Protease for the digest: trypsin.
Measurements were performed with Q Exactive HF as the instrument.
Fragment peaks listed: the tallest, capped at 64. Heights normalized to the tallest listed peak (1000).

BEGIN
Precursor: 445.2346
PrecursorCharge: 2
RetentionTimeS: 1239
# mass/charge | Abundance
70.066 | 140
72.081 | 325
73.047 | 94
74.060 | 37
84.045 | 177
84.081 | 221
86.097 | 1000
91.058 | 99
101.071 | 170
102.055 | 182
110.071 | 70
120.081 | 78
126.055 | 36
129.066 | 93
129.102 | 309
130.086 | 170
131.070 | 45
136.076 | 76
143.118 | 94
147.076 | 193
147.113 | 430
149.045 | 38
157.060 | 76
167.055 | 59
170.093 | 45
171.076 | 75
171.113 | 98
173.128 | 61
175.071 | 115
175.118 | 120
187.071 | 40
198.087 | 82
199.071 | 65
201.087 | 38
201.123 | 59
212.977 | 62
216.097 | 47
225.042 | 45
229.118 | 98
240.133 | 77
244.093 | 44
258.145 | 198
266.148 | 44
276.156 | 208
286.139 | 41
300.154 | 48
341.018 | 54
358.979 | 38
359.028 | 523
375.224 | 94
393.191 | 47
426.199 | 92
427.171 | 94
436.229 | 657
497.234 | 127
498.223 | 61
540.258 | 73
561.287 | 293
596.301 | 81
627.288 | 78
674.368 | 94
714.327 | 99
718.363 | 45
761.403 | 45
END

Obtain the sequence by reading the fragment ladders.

A precursor at m/z 445.2346 with charge 2+ means a neutral mass of 888.455 Da.

The y ions, taken from the C-terminus, build up from water plus a proton (19.018):
y1 147.113: +128.095 = K
y2 276.156: +129.043 = E
y3 375.224: +99.068 = V
y(n) 561.287: +186.063 = a gap, perhaps W, or A + D, or E + G
y(n) 674.368: +113.081 = L/I
y(n) 761.403: +87.035 = S
Last y -> MH+ (whole peptide): 128.06 = Q

Together the steps give QSL{186.063}VEK, with each open stretch written as its mass. L stands for leucine or isoleucine, which have the same mass.

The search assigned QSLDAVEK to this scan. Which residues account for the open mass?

The gap of 186.063 is DA, calculated 186.064.
The whole peptide comes to 888.455 Da, against 888.455 measured.

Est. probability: 99%
Peak labels:
147.113: y1+
276.156: y2+
375.224: y3+
561.287: y5+
674.368: y6+
761.403: y7+
216.097: b2+
129.102: y1-H2O+
130.086: y1-NH3+
258.145: y2-H2O+
198.087: b2-H2O+
199.071: b2-NH3+
426.199: b4-H2O+
497.234: b5-H2O+
498.223: b5-NH3+
596.301: b6-H2O+
101.071: a1+
436.229: prec-H2O++
143.118: int AV-CO
171.113: int AV
173.128: int SL-CO
187.071: int DA
201.123: int SL
229.118: int LD
286.139: int DAV
300.154: int LDA
72.081: imm(V)
84.045: imm(E-H2O)
84.081: imm(K-NH3)
86.097: imm(L/I)
102.055: imm(E)